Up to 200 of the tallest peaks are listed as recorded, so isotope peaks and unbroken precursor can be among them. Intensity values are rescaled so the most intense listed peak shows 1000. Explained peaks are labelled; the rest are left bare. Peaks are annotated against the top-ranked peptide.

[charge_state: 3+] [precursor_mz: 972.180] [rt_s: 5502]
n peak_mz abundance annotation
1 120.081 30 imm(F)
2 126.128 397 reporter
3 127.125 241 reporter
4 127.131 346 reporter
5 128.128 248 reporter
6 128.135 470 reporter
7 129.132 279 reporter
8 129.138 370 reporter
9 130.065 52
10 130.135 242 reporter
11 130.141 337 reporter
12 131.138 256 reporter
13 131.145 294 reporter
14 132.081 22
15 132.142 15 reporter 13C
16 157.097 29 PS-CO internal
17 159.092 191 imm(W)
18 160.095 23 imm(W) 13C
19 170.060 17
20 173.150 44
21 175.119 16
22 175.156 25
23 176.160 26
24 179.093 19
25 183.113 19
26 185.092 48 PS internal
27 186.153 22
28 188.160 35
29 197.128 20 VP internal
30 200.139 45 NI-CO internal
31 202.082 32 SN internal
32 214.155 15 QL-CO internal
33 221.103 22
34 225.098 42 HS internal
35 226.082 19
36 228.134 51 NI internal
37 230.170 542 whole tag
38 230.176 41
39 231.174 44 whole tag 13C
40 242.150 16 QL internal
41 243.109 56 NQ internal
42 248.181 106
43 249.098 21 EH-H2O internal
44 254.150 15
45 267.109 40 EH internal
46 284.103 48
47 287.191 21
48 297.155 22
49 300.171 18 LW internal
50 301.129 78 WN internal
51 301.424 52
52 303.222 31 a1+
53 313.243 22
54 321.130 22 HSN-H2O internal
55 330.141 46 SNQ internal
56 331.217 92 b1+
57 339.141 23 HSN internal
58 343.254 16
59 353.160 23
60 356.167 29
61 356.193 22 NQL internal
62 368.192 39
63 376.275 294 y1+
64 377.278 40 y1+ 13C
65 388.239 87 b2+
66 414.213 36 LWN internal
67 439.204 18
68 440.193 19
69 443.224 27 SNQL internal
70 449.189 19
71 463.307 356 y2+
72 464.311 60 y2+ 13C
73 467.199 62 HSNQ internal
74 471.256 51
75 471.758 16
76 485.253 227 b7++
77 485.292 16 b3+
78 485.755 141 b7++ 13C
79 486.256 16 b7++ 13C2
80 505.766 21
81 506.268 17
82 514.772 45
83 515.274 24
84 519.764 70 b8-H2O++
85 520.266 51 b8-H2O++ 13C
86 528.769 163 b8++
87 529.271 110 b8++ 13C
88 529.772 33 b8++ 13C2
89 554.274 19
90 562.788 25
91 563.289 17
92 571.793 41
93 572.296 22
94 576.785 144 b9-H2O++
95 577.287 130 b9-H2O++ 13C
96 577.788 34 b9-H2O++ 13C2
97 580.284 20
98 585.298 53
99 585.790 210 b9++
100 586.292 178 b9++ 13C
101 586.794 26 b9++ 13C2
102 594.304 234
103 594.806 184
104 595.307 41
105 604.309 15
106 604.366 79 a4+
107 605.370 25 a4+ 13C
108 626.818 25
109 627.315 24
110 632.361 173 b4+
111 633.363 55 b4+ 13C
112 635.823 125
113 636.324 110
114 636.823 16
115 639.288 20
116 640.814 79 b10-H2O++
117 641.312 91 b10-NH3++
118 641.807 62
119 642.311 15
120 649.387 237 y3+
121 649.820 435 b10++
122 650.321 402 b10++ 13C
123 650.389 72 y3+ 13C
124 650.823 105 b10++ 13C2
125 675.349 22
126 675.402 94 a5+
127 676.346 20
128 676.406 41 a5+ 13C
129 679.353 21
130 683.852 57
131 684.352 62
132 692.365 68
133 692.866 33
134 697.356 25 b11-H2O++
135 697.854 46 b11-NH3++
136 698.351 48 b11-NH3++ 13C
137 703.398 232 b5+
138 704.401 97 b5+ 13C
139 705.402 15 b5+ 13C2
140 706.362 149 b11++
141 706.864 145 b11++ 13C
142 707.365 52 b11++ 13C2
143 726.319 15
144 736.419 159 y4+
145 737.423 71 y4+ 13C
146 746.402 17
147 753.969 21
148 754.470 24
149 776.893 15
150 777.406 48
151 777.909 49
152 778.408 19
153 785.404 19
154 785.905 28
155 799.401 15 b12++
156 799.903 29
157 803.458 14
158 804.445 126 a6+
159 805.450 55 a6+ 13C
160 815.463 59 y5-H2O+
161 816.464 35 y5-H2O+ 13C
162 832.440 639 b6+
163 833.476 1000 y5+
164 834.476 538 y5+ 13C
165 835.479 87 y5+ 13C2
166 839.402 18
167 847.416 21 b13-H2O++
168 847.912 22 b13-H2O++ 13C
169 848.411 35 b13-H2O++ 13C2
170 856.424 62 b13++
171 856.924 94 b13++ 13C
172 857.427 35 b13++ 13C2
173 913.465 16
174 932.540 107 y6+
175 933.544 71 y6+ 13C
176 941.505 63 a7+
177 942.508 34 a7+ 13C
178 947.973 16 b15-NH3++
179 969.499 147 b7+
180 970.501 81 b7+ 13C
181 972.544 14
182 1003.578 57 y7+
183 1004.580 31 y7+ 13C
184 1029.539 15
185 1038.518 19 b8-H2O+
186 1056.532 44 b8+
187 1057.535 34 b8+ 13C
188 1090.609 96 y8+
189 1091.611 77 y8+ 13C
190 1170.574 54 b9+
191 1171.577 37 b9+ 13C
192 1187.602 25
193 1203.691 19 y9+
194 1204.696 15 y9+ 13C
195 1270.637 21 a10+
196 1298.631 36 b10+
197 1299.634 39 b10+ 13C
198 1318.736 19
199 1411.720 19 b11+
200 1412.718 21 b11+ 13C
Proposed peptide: (tmt)-TGPFAEHSNQLWNISAVPSWSK(tmt) [99%]
PTMs: a TMT 6/10/11-plex tag on the N-terminus and a TMT 6/10/11-plex tag on K22
Formula: C128[13C]8H202N32[15N]2O37
Theoretical neutral mass: 2913.5179 Da
From protein: Serine/threonine-protein phosphatase 2A activator (Ptpa, P58389)
Species: Mus musculus
Precursor neutral mass: 2913.518 Da
Stretches of unproven order: none

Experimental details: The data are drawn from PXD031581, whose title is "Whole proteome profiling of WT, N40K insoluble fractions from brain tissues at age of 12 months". Sample origin: Mus musculus. Conditions of this sample: run type: fraction series; material: hippocampus; time: 12 months of age; extract: RIPA-insoluble fraction (8 M urea, 2% SDS); tmt mix: wild type and N40K transgenic; fraction: 29. The proteins had been digested by trypsin. Instrument and fragmentation method: Q Exactive HF, HCD.